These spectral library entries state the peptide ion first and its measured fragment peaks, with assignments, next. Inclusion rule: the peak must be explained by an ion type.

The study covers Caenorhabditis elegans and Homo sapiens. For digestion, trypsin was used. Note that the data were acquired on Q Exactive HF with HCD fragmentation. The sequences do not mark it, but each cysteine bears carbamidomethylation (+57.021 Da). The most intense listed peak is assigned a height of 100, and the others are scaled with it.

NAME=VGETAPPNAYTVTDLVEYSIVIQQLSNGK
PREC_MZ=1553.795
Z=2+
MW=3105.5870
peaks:
mz[270.107]=13 "internal GET-H2O"
mz[288.118]=7 "internal GET"
mz[309.155]=28 "internal PPN"
mz[318.177]=16 "y3"
mz[359.154]=10 "internal GETA"
mz[370.210]=8 "internal IQQ"
mz[380.192]=34 "internal APPN"
mz[388.184]=8 "y4-NH3"
mz[405.208]=38 "y4"
mz[440.214]=10 "b5-H2O"
mz[458.226]=6 "b5"
mz[518.292]=21 "y5"
mz[543.257]=32 "internal PPNAY"
mz[628.330]=7 "y6-H2O"
mz[629.324]=17 "y6-NH3"
mz[644.304]=19 "internal PPNAYT"
mz[646.352]=25 "y6"
mz[756.396]=10 "y7-H2O"
mz[757.386]=28 "y7-NH3"
mz[774.408]=36 "y7"
mz[837.408]=9 "b9"
mz[870.470]=8 "y8-NH3"
mz[887.494]=45 "y8"
mz[986.558]=36 "y9"
mz[1099.648]=11 "y10"
mz[1186.679]=22 "y11"
mz[1301.640]=9 "b13"
mz[1316.675]=14 "y24-NH3(2+)"
mz[1325.184]=35 "y24(2+)"
mz[1325.690]=100 "y24(2+) iso1"
mz[1349.735]=18 "y12"
mz[1478.777]=26 "y13"
mz[1577.841]=15 "y14"
mz[1690.920]=12 "y15"
mz[1691.914]=17 "y15 iso1"
mz[1805.956]=8 "y16"
mz[1906.997]=19 "y17"
mz[2107.116]=12 "y19"
Confidence: 99%

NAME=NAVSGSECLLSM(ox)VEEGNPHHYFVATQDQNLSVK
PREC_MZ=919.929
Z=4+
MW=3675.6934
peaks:
mz[267.144]=16 "b3-H2O"
mz[268.130]=22 "b3-NH3"
mz[274.121]=9 "internal CL"
mz[285.155]=100 "b3"
mz[290.079]=9 "internal EC"
mz[333.212]=21 "y3"
mz[372.184]=9 "b4"
mz[377.110]=9 "internal SEC"
mz[688.394]=25 "y6"
mz[803.418]=19 "y7"
mz[931.480]=9 "y8"
mz[942.467]=16 "y16(2+)"
mz[1028.006]=12 "y18(2+)"
mz[1031.476]=11 "b10"
mz[1032.522]=19 "y9"
mz[1092.530]=14 "y19(2+)"
mz[1103.554]=31 "y10"
mz[1148.537]=17 "y20-NH3(2+)"
mz[1157.053]=23 "y20(2+)"
mz[1185.616]=13 "y11-NH3"
mz[1202.626]=16 "y11"
mz[1206.587]=16 "y21(2+)"
mz[1291.604]=21 "y23-CH4SO(2+)"
mz[1314.597]=9 "b24-NH3(2+)"
mz[1323.607]=25 "y23(2+)"
mz[1349.711]=25 "y12"
mz[1380.156]=24 "y24(2+)"
mz[1512.757]=19 "y13"
mz[1649.803]=13 "y14"
Confidence: 99%

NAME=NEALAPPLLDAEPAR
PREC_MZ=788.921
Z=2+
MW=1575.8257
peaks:
mz[169.097]=8 "internal AP"
mz[175.118]=19 "y1"
mz[185.127]=8 "internal AL"
mz[201.087]=7 "internal EA"
mz[211.143]=7 "internal PL"
mz[216.097]=13 "a2"
mz[226.080]=10 "b2-H2O"
mz[244.093]=71 "b2"
mz[266.151]=6 "internal APP"
mz[287.132]=7 "a3"
mz[298.101]=9 "b3-NH3"
mz[315.129]=82 "b3"
mz[343.207]=22 "y3"
mz[428.209]=20 "b4"
mz[499.248]=10 "b5"
mz[539.799]=12 "y10(2+)"
mz[543.285]=20 "y5"
mz[658.307]=6 "y6"
mz[771.399]=9 "y7"
mz[981.544]=9 "y9"
mz[1078.590]=100 "y10"
mz[1149.632]=29 "y11"
mz[1262.703]=12 "y12"
Confidence: 99%